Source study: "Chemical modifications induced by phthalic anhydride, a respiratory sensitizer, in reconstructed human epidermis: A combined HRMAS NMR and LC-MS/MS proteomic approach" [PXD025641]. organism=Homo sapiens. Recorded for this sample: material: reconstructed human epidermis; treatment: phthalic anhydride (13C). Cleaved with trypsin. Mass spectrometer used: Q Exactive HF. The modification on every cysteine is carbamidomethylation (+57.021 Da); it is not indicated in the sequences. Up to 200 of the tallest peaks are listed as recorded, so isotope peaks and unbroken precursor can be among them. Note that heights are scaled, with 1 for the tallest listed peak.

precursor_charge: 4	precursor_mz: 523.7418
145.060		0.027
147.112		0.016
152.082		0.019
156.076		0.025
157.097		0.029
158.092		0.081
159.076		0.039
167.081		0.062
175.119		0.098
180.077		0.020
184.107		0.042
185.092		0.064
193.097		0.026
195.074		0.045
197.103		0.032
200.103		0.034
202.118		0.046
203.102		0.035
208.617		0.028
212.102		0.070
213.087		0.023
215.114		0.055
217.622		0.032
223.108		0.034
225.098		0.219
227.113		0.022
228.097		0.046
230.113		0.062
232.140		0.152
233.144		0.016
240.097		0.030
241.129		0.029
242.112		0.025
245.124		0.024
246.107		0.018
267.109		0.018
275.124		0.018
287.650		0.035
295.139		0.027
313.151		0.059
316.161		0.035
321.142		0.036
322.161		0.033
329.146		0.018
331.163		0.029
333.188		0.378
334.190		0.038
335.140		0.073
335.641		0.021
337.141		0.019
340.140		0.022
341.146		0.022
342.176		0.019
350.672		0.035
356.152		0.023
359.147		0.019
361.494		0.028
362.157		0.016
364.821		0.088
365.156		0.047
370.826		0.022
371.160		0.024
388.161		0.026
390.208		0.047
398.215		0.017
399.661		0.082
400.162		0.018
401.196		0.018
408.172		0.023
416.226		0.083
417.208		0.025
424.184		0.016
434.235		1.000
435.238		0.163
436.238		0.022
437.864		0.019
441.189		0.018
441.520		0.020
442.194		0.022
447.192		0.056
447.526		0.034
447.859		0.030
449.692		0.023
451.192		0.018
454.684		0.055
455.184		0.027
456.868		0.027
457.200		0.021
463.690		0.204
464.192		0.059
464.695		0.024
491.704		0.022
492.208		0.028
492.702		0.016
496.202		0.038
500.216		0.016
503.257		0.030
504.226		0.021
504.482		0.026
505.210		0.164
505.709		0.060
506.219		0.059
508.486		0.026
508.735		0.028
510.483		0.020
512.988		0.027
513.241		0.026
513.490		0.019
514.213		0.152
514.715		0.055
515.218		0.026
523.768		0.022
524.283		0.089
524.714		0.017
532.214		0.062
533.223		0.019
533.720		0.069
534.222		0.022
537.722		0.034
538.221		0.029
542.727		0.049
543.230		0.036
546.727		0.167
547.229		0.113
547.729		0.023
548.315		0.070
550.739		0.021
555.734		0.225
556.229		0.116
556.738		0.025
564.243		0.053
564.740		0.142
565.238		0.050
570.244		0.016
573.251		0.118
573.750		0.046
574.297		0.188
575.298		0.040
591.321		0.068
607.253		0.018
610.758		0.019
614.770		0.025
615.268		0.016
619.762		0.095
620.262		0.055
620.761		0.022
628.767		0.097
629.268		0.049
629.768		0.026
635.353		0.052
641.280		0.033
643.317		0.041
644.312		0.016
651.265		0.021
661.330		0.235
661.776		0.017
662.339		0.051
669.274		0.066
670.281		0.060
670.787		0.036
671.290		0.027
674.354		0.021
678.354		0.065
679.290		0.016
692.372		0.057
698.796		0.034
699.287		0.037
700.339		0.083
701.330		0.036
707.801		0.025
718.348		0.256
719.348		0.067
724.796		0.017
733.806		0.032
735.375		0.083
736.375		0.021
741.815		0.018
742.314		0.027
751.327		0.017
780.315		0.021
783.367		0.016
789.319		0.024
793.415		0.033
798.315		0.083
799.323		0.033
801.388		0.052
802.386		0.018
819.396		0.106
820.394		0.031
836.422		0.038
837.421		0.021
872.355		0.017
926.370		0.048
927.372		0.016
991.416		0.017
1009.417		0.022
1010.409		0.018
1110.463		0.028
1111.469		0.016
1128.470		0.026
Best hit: HSYSGHEQTTQTGSR(cit)TTGR, probability 0.90
Elemental formula: C83H130N30O34 | Calculated mass: 2090.9366 Da | Precursor mass error: +0.7 ppm | Cleavages seen: 16 of 18 | From protein: Filaggrin-2 (FLG2, Q5D862) | Species: Homo sapiens | Observed mass: 2090.938 Da | Order not fixed by the main ion series: H1-S2, S4-G5
Peak identities:
145.060 → SG internal
158.092 → y1-NH3
159.076 → TG internal
175.119 → y1
185.092 → TT-H2O internal
197.103 → a2
202.118 → QT-CO internal
203.102 → TT internal
208.617 → y4-H2O^2
212.102 → QT-H2O internal
215.114 → y2-NH3
217.622 → y4^2
225.098 → b2
227.113 → SR(cit)-H2O internal
228.097 → TGS-H2O internal
230.113 → QT internal
232.140 → y2
233.144 → y2 isotope
245.124 → SR(cit) internal
246.107 → TGS internal
267.109 → HE internal
287.650 → y5-NH3^2
316.161 → y3-NH3
331.163 → y6-NH3^2
333.188 → y3
334.190 → y3 isotope
335.140 → b6^2
335.641 → b6^2 isotope
388.161 → b3
399.661 → b7^2
400.162 → b7^2 isotope
416.226 → y4-H2O
417.208 → y4-NH3
434.235 → y4
435.238 → y4 isotope
436.238 → y4 2nd isotope
454.684 → b8-H2O^2
455.184 → b8-H2O^2 isotope
463.690 → b8^2
464.192 → b8^2 isotope
464.695 → b8^2 2nd isotope
505.210 → b9-H2O^2
505.709 → b9-H2O^2 isotope
514.213 → b9^2
514.715 → b9^2 isotope
515.218 → b9^2 2nd isotope
532.214 → b5
555.734 → b10-H2O^2
564.740 → b10^2
565.238 → b10^2 isotope
574.297 → y5-NH3
575.298 → y5-NH3 isotope
591.321 → y5
619.762 → b11-H2O^2
620.262 → b11-H2O^2 isotope
620.761 → b11-H2O^2 2nd isotope
628.767 → b11^2
629.268 → b11^2 isotope
629.768 → b11^2 2nd isotope
641.280 → a6
651.265 → b6-H2O
661.330 → y6-NH3
662.339 → y6-NH3 isotope
669.274 → b6
678.354 → y6
679.290 → b12^2
698.796 → b13-H2O^2
699.287 → b13-NH3^2
707.801 → b13^2
718.348 → y7-NH3
719.348 → y7-NH3 isotope
735.375 → y7
736.375 → y7 isotope
742.314 → b14-H2O^2
798.315 → b7
799.323 → b7 isotope
819.396 → y8-NH3
820.394 → y8-NH3 isotope
836.422 → y8
837.421 → y8 isotope
926.370 → b8
927.372 → b8 isotope
1009.417 → b9-H2O
1110.463 → b10-H2O
1111.469 → b10-H2O isotope
1128.470 → b10